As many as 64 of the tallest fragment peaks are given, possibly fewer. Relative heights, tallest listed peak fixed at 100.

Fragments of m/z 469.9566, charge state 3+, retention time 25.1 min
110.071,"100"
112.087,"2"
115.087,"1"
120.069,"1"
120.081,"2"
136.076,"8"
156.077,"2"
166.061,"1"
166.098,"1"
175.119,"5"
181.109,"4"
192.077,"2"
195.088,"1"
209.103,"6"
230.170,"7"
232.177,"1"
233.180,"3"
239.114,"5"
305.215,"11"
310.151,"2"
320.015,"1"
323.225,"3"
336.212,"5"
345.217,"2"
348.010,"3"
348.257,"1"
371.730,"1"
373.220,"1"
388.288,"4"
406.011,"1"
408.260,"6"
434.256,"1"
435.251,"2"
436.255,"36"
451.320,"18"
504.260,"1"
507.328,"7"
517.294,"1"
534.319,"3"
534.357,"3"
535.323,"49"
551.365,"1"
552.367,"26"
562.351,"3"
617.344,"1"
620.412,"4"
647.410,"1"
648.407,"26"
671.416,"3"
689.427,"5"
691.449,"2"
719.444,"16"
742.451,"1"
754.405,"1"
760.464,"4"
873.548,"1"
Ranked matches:
1. [TMTpro]-MVIAHTK[TMTpro], firm, 99%
Mods: a TMTpro tag on the N-terminus and a TMTpro tag on K7 | Mass error: -6.0 ppm | Bonds covered: 6 of 6 | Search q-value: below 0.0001 | Species: Homo sapiens | Order not shown by the fragments: none
Ion assignments: 451.320 y1, 552.367 y2, 689.427 y3, 345.217 y3^2+, 760.464 y4, 873.548 y5, 436.255 b1, 535.323 b2, 648.407 b3, 719.444 b4, 534.357 y2-18, 671.416 y3-18, 336.212 y3-18^2+, 742.451 y4-18, 371.730 y4-18^2+, 408.260 a1, 507.328 a2, 620.412 a3, 691.449 a4, 181.109 internal-AH-28, 209.103 internal-AH, 239.114 internal-HT, 310.151 internal-AHT, 110.071 immonium H, 305.215 whole tag

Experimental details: Source species: Homo sapiens. Sample conditions: strain: LNCaP; material: nuclear lysate. The peptides come from proteins digested with trypsin. Run on Orbitrap Exploris 480, fragmented with HCD.